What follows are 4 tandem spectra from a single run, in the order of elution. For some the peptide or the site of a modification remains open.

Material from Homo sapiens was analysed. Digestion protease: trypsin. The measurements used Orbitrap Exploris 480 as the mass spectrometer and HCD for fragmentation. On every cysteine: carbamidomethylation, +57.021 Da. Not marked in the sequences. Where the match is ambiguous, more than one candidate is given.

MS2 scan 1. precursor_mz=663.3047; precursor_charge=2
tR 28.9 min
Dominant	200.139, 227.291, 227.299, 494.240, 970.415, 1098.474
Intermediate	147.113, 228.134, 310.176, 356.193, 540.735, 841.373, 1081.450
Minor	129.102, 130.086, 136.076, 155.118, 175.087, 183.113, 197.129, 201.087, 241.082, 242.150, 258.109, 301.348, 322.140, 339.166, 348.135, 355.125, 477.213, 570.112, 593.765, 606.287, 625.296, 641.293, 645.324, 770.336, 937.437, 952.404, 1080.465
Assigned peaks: no assignments
Shortlist: none found

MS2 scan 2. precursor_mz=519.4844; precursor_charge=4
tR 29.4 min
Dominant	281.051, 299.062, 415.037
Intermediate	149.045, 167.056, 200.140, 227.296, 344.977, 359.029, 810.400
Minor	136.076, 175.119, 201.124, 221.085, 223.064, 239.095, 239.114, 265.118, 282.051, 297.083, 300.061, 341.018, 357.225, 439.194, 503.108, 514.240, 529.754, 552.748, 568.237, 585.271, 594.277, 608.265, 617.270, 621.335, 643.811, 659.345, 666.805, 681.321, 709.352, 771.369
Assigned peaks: no assignments
Shortlist: no peptide assigned

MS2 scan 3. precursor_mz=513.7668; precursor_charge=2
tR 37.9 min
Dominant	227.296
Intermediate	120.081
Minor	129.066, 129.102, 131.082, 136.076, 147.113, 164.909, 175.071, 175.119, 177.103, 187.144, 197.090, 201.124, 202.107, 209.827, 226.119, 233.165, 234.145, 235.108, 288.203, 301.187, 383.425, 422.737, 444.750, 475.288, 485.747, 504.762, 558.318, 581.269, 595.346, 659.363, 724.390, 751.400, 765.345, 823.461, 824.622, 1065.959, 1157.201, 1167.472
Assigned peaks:
* 120.081 = imm. F
* 504.762 = parent-H2O(2+)
* 147.113 = y1
* 129.102 = y1-H2O
* 234.145 = y2
* 751.400 = y6
* 475.288 = y4
Shortlist: {"QFFEIQSK": "75%"}

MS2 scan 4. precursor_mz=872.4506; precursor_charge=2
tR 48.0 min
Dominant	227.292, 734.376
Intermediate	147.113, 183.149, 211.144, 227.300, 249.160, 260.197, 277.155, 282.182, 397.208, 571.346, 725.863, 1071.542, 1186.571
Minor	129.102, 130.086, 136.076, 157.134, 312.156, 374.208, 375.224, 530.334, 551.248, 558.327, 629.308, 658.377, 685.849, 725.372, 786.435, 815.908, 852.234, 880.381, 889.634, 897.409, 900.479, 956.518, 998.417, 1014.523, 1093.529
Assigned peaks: no assignments
Shortlist: no reliable match